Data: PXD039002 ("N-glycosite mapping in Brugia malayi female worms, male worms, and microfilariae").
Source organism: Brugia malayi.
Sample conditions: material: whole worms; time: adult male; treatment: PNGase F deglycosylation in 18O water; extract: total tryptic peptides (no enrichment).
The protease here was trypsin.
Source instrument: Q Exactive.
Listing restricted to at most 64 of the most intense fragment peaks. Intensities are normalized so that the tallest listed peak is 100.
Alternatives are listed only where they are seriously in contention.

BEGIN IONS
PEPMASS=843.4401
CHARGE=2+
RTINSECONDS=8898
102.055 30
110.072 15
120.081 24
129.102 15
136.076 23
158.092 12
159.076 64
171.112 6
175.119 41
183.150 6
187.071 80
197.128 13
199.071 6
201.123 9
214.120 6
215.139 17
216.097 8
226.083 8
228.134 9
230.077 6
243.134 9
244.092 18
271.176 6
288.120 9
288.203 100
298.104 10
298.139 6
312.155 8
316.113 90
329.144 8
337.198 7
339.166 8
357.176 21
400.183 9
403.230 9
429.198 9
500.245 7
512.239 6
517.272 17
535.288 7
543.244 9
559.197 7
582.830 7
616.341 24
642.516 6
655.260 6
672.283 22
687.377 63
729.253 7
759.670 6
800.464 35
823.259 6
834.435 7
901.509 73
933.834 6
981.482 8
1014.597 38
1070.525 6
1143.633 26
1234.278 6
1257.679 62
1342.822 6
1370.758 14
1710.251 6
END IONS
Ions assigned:
  175.12 y1
  288.20 y2
  403.23 y3
  517.27 y4
  616.34 y5
  687.38 y6
  800.46 y7
  901.51 y8
  1014.60 y9
  1143.63 y10
  1257.68 y11
  1370.76 y12
  187.07 b2
  316.11 b3
  429.20 b4
  543.24 b5
  672.28 b6
  158.09 y1-NH3
  271.18 y2-NH3
  500.25 y4-NH3
  298.10 b3-H2O
  655.26 b6-NH3
  981.48 b9-H2O
  159.08 a2
  288.12 a3
  834.44 parent-H2O^2+
  171.11 internal AV
  197.13 internal LT-H2O
  214.12 internal VN
  215.14 internal LT
  216.10 internal NE-CO
  226.08 internal NE-H2O
  228.13 internal IN
  230.08 internal ND
  243.13 internal EI
  244.09 internal NE
  329.14 internal VND
  339.17 internal EIN-H2O
  357.18 internal EIN
  400.18 internal AVND
  102.06 immonium E
Top candidate: DAEINELTIAVNDLR (0.99)
Molecular formula: C71H120N20O27; Calculated mass: 1684.8632 Da; Explained intensity: 83%; Cleavages seen: 13 of 14; Source protein: Bm7540 (Bm1_35060, A0A0H5SLJ5); Residues: 146-160; Taxon: Brugia malayi; Precursor neutral mass: 1684.866 Da; Order taken from the database: D1-A2